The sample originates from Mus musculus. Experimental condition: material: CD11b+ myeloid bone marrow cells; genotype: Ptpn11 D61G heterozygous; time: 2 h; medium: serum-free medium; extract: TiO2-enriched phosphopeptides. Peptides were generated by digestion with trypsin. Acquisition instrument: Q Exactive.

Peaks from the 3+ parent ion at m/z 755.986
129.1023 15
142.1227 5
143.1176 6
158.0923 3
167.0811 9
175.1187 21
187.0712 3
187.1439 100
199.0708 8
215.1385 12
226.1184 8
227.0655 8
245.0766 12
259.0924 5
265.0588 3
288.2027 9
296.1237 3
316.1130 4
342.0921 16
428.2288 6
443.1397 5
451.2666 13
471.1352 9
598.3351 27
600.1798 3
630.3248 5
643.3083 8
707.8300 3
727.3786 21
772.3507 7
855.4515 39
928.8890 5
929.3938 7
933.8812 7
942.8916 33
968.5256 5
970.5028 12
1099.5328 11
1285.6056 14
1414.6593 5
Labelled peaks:
175.1187 → y1
288.2027 → y2
451.2666 → y3
598.3351 → y4
727.3786 → y5
970.5028 → y7
1099.5328 → y8
1285.6056 → y10
643.3083 → y10++
1414.6593 → y11
707.8300 → y11++
772.3507 → y12++
215.1385 → b2
158.0923 → y1-NH3
928.8890 → y15-H3PO4++
187.1439 → a2
187.0712 → EG internal
227.0655 → ED-H2O internal
245.0766 → ED internal
259.0924 → EE internal
265.0588 → PS(ph) internal
316.1130 → EEG internal
929.3938 → y15-H3PO4++ isotope
Interpretation: TLPS(ph)EDEEGEEDKEFYLR
Probability: 99%
Modifications: phosphorylation on S4 | Molecular formula: C94H141N22O41P | Monoisotopic mass: 2264.9362 Da | Matched intensity: 63% | Backbone bonds with an ion: 11 of 17 | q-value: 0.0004 | Protein match: Nesprin-1 (Syne1, Q6ZWR6) | Order not shown by the fragments: T1-L2, P3-D6, G9-E10, D12-K13